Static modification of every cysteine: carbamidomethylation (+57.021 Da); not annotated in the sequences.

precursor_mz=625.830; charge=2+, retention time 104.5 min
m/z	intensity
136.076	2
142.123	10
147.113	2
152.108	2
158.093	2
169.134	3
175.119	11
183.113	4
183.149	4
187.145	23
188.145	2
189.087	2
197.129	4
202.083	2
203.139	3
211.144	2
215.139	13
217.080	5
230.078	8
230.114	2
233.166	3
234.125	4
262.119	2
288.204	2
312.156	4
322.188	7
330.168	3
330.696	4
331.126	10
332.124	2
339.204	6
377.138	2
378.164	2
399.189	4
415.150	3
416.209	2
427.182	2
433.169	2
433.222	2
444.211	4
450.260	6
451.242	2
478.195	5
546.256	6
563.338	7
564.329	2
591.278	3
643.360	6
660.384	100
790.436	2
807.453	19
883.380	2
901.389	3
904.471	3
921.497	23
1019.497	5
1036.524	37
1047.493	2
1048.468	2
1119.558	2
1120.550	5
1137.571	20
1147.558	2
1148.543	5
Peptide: ITDNFPIQFR
Match probability: 99%
Modified residues: none | Formula: C58H87N15O16 | Matched intensity: 79% | Cleavages seen: 7 of 9 | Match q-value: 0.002 | Precursor neutral mass: 1249.645 Da | Cleavage: one end was not made by the enzyme
Annotated peaks:
175.119	y1
322.188	y2
660.384	y5
330.696	y5 2+
807.453	y6
921.497	y7
1036.524	y8
1137.571	y9
215.139	b2
330.168	b3
444.211	b4
591.278	b5
158.093	y1-NH3
433.222	y3-NH3
643.360	y5-NH3
904.471	y7-NH3
1019.497	y8-NH3
1119.558	y9-H2O
1120.550	y9-NH3
197.129	b2-H2O
312.156	b3-H2O
427.182	b4-NH3
187.145	a2
183.149	int(PI-CO)
189.087	int(TD-CO)
202.083	int(DN-CO)
211.144	int(PI)
217.080	int(TD)
230.078	int(DN)
234.125	int(NF-CO)
262.119	int(NF)
331.126	int(TDN)
339.204	int(PIQ)
478.195	int(TDNF)

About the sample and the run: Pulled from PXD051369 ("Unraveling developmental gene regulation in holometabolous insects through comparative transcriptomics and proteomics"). The origin of the sample is Bombyx mori. Sample details: material: whole animal; time: pupa, day 3 post-pupation; stage: pupa. Cleaved with trypsin. The spectra come from Orbitrap Exploris 480, and fragmentation was by HCD.